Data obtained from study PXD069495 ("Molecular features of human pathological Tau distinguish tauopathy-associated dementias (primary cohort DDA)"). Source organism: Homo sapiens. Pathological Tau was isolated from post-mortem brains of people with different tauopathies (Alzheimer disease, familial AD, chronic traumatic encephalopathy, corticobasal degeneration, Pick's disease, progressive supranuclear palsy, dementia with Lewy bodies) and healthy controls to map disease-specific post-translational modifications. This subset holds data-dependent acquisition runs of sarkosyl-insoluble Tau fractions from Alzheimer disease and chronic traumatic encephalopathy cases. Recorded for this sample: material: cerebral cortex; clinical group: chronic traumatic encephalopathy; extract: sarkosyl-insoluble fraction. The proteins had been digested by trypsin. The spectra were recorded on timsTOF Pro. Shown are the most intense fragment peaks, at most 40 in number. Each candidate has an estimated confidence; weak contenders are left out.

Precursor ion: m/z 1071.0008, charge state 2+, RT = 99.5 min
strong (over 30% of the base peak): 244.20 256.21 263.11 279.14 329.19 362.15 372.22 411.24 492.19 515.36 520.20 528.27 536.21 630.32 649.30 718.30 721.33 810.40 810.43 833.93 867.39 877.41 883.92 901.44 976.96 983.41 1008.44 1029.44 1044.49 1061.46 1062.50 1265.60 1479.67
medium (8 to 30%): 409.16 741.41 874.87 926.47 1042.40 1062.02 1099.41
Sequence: no reliable match